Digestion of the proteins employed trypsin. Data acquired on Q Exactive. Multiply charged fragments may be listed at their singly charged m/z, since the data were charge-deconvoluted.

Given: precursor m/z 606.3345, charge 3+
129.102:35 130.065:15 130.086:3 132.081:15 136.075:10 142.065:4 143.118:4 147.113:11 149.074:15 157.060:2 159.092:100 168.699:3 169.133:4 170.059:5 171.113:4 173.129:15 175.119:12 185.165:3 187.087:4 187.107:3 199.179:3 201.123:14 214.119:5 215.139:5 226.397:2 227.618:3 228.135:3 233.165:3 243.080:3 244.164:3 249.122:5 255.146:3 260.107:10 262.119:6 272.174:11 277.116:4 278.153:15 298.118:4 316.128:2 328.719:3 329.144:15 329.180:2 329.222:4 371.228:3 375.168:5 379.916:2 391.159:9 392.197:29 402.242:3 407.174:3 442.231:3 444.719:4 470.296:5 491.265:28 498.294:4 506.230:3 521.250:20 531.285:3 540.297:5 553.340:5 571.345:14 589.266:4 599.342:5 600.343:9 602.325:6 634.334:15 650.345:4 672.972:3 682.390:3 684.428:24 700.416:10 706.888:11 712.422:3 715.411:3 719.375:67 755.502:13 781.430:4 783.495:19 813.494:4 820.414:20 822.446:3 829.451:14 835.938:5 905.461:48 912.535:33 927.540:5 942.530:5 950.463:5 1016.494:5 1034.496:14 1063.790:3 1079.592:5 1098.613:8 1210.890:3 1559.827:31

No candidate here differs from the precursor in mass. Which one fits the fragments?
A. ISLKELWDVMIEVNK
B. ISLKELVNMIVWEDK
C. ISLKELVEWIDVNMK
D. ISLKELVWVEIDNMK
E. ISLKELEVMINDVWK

Answer: C (ISLKELVEWIDVNMK). Matched b and y ion counts: 5 for A, 7 for B, 14 for C, 10 for D and 7 for E.

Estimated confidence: 0.99
Peak labels: {"147.113": "y_1", "278.153": "y_2", "392.197": "y_3", "491.265": "y_4", "719.375": "y_6", "905.461": "y_7", "1034.496": "y_8", "201.123": "b_2", "571.345": "b_5", "684.428": "b_6", "783.495": "b_7", "912.535": "b_8", "1098.613": "b_9", "835.938": "b_14 2+", "129.102": "y_1-H2O", "130.086": "y_1-NH3", "375.168": "y_3-NH3", "589.266": "y_5-NH3", "444.719": "y_7-NH3 2+", "1016.494": "y_8-H2O", "173.129": "a_2", "755.502": "a_7", "214.119": "int. VN", "298.118": "int. EW-H2O", "316.128": "int. EW", "329.144": "int. DVN", "371.228": "int. LKE", "442.231": "int. IDVN", "470.296": "int. KELV", "159.092": "Imm-W"}